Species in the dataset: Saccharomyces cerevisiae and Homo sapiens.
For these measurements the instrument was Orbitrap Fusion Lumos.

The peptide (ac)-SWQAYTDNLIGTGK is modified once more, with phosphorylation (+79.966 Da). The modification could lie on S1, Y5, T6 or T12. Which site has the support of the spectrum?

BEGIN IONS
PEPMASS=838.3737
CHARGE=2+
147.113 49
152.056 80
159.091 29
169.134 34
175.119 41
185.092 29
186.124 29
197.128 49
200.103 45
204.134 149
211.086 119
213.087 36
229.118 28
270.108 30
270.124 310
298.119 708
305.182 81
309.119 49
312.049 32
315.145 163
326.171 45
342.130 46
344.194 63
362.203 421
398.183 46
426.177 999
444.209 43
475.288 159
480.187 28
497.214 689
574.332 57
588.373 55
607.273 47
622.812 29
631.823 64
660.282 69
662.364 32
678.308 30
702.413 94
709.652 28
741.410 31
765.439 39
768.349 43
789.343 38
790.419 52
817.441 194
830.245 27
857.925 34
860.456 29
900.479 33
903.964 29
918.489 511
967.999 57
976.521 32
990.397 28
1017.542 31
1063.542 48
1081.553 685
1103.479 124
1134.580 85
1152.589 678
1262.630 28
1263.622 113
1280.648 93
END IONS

With the modification on S1 there is a fit to y10 at 1081.553, y11 at 1152.589 and y12 at 1280.648; with it on Y5 there is not. Take y9 at 918.489, y10 at 1081.553 and y11 at 1152.589: this evidence fits S1 and not T6. Looking at y9 at 918.489, y10 at 1081.553 and y11 at 1152.589, the match is with S1, not with T12. The modification resides on S1; written in full, (ac)-S(ph)WQAYTDNLIGTGK.

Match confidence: high
Peak assignments:
| m/z | ion |
|---|---|
| 147.11 | y1 |
| 204.13 | y2 |
| 305.18 | y3 |
| 362.20 | y4 |
| 475.29 | y5 |
| 588.37 | y6 |
| 702.41 | y7 |
| 817.44 | y8 |
| 918.49 | y9 |
| 1081.55 | y10 |
| 1152.59 | y11 |
| 1280.65 | y12 |
| 186.12 | y2-H2O |
| 344.19 | y4-H2O |
| 900.48 | y9-H2O |
| 1063.54 | y10-H2O |
| 1134.58 | y11-H2O |
| 1262.63 | y12-H2O |
| 1263.62 | y12-NH3 |
| 631.82 | y12-H2O^2 |
| 298.12 | b2-H3PO4 |
| 426.18 | b3-H3PO4 |
| 497.21 | b4-H3PO4 |
| 660.28 | b5-H3PO4 |
| 990.40 | b8-H3PO4 |
| 1103.48 | b9-H3PO4 |
| 200.10 | internal-QA |
| 315.15 | internal-WQ |
| 444.21 | internal-TDNL |
| 159.09 | imm(W) |